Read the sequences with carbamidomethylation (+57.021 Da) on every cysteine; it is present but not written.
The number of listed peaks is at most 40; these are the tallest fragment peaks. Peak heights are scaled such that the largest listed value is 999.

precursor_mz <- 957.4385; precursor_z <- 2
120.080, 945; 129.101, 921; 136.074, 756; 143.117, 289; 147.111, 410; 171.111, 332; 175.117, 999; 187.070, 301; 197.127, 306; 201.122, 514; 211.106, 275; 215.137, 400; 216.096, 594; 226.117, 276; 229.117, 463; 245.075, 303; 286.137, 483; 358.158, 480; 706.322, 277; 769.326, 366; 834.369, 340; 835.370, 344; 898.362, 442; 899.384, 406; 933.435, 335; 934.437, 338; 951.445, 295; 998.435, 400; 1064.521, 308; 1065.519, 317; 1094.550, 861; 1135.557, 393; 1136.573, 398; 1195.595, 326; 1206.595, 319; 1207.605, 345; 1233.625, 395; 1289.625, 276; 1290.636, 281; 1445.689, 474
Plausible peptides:
1. TNMDVM(ox)AALNEAFDTVR, 0.80
2. TNM(ox)DVMAALNEAFDTVR, 0.10
Precursor neutral mass: 1912.862 Da
Peak assignments (top candidate): y_1 175.117 | y_8 951.445 | y_9 1064.521 | y_10 1135.557 | y_11 1206.595 | b_2 216.096 | y_8-H2O 933.435 | immonium F 120.080 | y_8-H2O+i 934.437 | y_9+i 1065.519 | y_11+i 1207.605

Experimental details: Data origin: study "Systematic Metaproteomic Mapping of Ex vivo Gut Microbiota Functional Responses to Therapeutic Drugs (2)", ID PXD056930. Experimental condition: organism: human gut metagenome; material: feces (ex vivo cultured gut microbiota). The sample was digested using trypsin. Precursors were fragmented using HCD; instrument: Orbitrap Exploris 480.